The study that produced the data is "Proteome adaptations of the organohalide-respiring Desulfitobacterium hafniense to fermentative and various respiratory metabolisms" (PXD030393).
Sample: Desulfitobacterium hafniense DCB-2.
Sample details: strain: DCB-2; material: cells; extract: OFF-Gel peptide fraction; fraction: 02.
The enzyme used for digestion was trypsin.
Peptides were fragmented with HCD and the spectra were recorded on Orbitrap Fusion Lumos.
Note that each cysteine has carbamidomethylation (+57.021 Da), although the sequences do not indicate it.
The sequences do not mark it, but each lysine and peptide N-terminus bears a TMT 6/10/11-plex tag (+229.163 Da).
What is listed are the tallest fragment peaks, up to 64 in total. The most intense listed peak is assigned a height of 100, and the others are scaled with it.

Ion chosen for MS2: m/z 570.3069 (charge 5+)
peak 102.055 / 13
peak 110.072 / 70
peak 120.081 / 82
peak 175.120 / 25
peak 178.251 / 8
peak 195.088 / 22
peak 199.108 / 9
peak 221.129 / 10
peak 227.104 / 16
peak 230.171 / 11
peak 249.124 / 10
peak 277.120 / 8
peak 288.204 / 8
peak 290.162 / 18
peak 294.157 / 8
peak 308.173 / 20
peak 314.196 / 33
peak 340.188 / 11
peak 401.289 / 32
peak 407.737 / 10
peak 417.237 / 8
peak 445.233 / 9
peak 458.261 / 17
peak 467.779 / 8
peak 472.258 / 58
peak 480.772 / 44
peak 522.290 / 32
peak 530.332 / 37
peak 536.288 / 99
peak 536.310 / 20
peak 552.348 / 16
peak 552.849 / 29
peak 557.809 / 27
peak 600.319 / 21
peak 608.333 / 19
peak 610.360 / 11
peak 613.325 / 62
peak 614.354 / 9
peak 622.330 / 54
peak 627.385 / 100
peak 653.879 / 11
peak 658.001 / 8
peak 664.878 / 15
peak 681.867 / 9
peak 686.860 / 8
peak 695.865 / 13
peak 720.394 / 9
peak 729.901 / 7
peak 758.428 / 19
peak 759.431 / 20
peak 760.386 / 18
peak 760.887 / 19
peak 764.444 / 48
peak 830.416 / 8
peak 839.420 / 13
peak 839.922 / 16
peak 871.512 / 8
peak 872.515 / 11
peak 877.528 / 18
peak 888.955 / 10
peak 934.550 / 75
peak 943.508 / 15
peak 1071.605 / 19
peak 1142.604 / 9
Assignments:
102.055: imm E
110.072: imm H
120.081: imm F
175.120: y1
195.088: internal-HG
199.108: internal-PE-CO
221.129: internal-TF-CO
227.104: internal-PE
230.171: tag ion
249.124: internal-TF
277.120: internal-FE
288.204: y2
294.157: internal-GVH
308.173: internal-HGL
314.196: y5++
340.188: internal-PEI
401.289: y3
407.737: b5++
445.233: internal-HGLH
467.779: y8++
472.258: b6++
530.332: y4
536.288: b7++
536.310: y9++
610.360: y5-NH3
613.325: b9-H2O++
614.354: y11++
622.330: b9++
627.385: y5
664.878: y12++
686.860: b10-H2O++
695.865: b10++
720.394: y13-H2O++
760.386: b11++
760.887: b11++ isotope
764.444: y6
830.416: b13-H2O++
839.420: b13++
839.922: b13++ isotope
877.528: y7
888.955: b14++
934.550: y8
943.508: b6
1071.605: y9
1142.604: b8
Peptide call: IREEGEQATFETGVHGLHPEIIR (almost certain, 99%)
Mods: only the fixed ones
Explained intensity: 78%
Protein's organism: Desulfitobacterium hafniense
Observed mass: 2846.498 Da
Order not shown by the fragments: I1-G5